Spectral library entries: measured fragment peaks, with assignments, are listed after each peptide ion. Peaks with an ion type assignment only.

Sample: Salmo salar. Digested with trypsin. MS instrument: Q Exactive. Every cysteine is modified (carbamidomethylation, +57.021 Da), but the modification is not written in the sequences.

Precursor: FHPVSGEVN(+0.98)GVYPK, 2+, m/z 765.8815
169.134 13 internal-PV-CO
197.128 6 internal-PV
244.165 31 y2
257.139 30 a2
285.134 100 b2
341.182 1 internal-PVSG
373.173 3 internal-VSGE
382.187 2 b3
407.230 11 y3
435.187 2 internal-N(+0.98)GVY
470.226 11 internal-PVSGE
563.318 27 y5
569.292 9 internal-PVSGEV
678.344 20 y6
683.340 3 y13-H2O++
684.317 7 b13-NH3++
754.352 2 b7
777.416 5 y7
853.420 2 b8
963.481 4 y9
1025.465 2 b10
1050.512 12 y10
1124.530 2 b11
1149.587 3 y11
1228.620 3 y12-H2O
1246.631 28 y12
Match confidence: confident, 99%

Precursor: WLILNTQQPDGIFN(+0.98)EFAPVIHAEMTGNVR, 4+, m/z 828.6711
159.092 9 immonium W
169.133 38 internal-PV-CO
175.119 25 y1
197.129 60 internal-PV
213.087 9 internal-PD
270.108 41 internal-PDG
274.187 16 y2
300.170 69 b2
413.254 15 b3
507.743 26 y9++
662.343 100 y12++
677.333 16 y6
697.865 39 y13++
698.366 39 y13++ isotope
771.395 32 y14++
806.378 35 y7
877.417 64 y8
893.421 96 y16++
966.966 27 y17++
980.518 14 b8-NH3
997.538 13 b8
1014.476 93 y9
1127.559 28 y10
1323.689 58 y12
1394.730 22 y13
2924.467 12 b26
Match confidence: fairly confident, 85%

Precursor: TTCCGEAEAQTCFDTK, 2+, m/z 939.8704
248.160 67 y2
262.085 40 internal-TC
510.258 63 y4
670.282 63 y5
771.333 86 y6
899.385 53 y7
970.437 76 y8
1170.508 100 y10
1356.547 64 y12
Match confidence: confident, 99%